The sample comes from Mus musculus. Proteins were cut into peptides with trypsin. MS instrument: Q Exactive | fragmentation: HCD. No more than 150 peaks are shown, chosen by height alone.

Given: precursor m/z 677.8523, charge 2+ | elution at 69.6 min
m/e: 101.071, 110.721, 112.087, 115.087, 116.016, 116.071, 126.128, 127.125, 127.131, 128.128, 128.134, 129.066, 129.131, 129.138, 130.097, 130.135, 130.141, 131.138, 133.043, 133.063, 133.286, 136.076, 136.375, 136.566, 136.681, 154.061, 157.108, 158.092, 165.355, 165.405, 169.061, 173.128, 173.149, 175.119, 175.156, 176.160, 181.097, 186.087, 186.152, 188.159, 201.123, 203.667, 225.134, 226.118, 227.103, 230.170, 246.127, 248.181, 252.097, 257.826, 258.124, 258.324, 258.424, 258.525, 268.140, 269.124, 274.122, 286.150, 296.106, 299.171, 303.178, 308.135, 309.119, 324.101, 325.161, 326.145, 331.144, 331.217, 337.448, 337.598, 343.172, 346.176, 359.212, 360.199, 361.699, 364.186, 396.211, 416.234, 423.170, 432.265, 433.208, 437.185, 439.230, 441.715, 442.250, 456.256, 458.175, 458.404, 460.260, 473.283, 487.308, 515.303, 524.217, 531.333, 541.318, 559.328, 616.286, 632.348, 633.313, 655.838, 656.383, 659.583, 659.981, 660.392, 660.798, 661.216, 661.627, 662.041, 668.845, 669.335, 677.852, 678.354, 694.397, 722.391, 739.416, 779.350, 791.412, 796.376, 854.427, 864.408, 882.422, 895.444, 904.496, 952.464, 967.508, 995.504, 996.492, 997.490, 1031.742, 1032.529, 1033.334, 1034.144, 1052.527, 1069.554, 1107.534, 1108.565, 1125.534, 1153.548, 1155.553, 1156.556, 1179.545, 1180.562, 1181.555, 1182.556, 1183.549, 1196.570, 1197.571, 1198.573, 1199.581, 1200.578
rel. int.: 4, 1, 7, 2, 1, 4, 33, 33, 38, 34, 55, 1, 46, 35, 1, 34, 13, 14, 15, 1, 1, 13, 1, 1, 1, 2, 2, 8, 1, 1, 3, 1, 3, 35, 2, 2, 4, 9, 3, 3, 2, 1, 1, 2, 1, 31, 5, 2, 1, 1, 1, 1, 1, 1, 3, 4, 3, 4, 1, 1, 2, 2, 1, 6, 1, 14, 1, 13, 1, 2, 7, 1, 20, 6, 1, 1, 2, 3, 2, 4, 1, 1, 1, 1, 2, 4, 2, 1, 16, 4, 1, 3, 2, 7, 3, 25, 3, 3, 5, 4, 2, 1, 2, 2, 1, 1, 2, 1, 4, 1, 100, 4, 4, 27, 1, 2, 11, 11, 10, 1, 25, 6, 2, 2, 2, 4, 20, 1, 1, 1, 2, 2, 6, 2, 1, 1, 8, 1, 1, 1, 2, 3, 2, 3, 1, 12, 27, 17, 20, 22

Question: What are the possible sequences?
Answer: [TMT6plex]-ETVYC[Carbamidomethyl]IGQR (99%)

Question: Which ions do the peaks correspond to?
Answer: 101.07 imm. Q | 112.09 imm. R-NH3 | 126.13 reporter ion | 127.13 reporter ion | 127.13 reporter ion | 128.13 reporter ion | 128.13 reporter ion | 129.13 reporter ion | 129.14 reporter ion | 130.14 reporter ion | 130.14 reporter ion | 131.14 reporter ion | 133.04 imm. C(cam) | 136.08 imm. Y | 157.11 y1-H2O | 158.09 y1-NH3 | 173.13 internal TV-CO | 175.12 y1 | 186.09 internal GQ | 201.12 internal TV | 230.17 whole tag | 246.13 internal C[Carbamidomethyl]I-CO | 274.12 internal C[Carbamidomethyl]I | 286.15 y2-NH3 | 296.11 internal YC[Carbamidomethyl]-CO | 299.17 internal IGQ | 303.18 y2 | 324.10 internal YC[Carbamidomethyl] | 331.14 internal C[Carbamidomethyl]IG | 331.22 a1 | 343.17 y3-NH3 | 346.18 internal TVY-H2O | 359.21 b1 | 360.20 y3 | 364.19 internal TVY | 423.17 internal VYC[Carbamidomethyl] | 432.27 a2 | 437.19 internal YC[Carbamidomethyl]I | 442.25 b2-H2O | 456.26 y4-NH3 | 460.26 b2 | 473.28 y4 | 524.22 internal TVYC[Carbamidomethyl] | 531.33 a3 | 541.32 b3-H2O | 559.33 b3 | 616.29 y5-NH3 | 633.31 y5 | 668.85 prec-H2O++ | 669.34 prec-NH3++ | 677.85 prec++ | 678.35 prec++ iso1 | 694.40 a4 | 722.39 b4 | 779.35 y6-NH3 | 796.38 y6 | 854.43 a5 | 864.41 b5-H2O | 882.42 b5 | 895.44 y7 | 967.51 a6 | 995.50 b6 | 996.49 y8 | 997.49 y8 iso1 | 1052.53 b7

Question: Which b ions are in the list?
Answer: b1, b2, b3, b4, b5, b6 and b7.

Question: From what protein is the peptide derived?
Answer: SH2/SH3 adapter protein Nck1 (Nck1, Q99M51), residues 336 to 344 (other genes whose proteins hold it: 1).

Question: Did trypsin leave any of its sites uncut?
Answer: No, none.

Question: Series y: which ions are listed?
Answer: y1, y2, y3, y4, y5, y6, y7 and y8.